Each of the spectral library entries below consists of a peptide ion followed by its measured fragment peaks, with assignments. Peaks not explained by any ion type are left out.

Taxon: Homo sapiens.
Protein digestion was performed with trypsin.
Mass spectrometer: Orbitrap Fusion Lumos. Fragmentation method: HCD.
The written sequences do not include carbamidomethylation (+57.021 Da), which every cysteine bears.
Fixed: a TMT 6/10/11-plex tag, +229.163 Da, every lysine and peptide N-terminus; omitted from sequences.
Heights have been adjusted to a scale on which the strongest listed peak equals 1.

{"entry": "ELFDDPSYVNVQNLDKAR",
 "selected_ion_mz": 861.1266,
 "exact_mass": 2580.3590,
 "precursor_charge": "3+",
 "m_z": [120.080, 136.075, 175.118, 185.092, 230.169, 302.210, 330.144, 331.218, 348.155, 359.213, 429.301, 444.302, 472.297, 537.318, 586.381, 586.852, 603.413, 619.364, 643.868, 644.371, 693.401, 701.412, 718.442, 734.391, 831.535, 849.418, 855.457, 855.785, 858.470, 866.978, 867.479, 924.493, 924.992, 928.536, 945.564, 1015.492, 1033.502, 1056.588, 1073.621, 1168.577, 1172.689, 1196.563, 1286.731, 1295.631, 1385.799],
 "ab": [0.07, 0.46, 0.16, 0.04, 0.43, 0.30, 0.05, 0.12, 0.06, 0.34, 0.04, 0.06, 0.21, 0.04, 0.05, 0.05, 0.22, 0.16, 0.07, 0.08, 0.05, 0.06, 0.07, 0.34, 0.05, 1.00, 0.10, 0.19, 0.13, 0.48, 0.69, 0.08, 0.10, 0.07, 0.11, 0.23, 0.22, 0.14, 0.19, 0.06, 0.09, 0.13, 0.20, 0.06, 0.07],
 "label": ["Imm-F", "Imm-Y", "y(1)", "int(PS)", "cleaved tag", "y(3)²⁺", "int(PSY-H2O)", "a(1)", "int(PSY)", "b(1)", "int(KA)", "a(2)", "b(2)", "y(7)²⁺", "y(3)-NH3", "y(8)²⁺", "y(3)", "b(3)", "y(9)²⁺", "y(9)²⁺ M+1", "y(10)²⁺", "y(4)-NH3", "y(4)", "b(4)", "y(5)", "b(5)", "precursor-NH3³⁺", "precursor-NH3³⁺ M+1", "y(13)-NH3²⁺", "y(13)²⁺", "y(13)²⁺ M+1", "y(14)²⁺", "y(14)²⁺ M+1", "y(6)-NH3", "y(6)", "b(7)-H2O", "b(7)", "y(7)-NH3", "y(7)", "a(8)", "y(8)", "b(8)", "y(9)", "b(9)", "y(10)"]}
Probability: 99%

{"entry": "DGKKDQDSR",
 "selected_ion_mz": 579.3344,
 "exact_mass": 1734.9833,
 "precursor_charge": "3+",
 "m_z": [175.119, 230.170, 244.141, 245.124, 262.151, 345.197, 464.606, 505.237, 573.333, 573.662, 616.385, 680.413, 696.404, 728.921, 737.927],
 "ab": [0.08, 0.12, 0.02, 0.03, 1.00, 0.09, 0.16, 0.15, 0.14, 0.28, 0.28, 0.03, 0.12, 0.04, 1.00],
 "label": ["y(1)", "cleaved tag", "y(2)-H2O", "y(2)-NH3", "y(2)", "b(1)", "y(8)³⁺", "y(4)", "precursor-H2O³⁺", "precursor-NH3³⁺", "b(5)²⁺", "b(6)²⁺", "y(8)²⁺", "b(7)-H2O²⁺", "b(7)²⁺"]}
Probability: 99%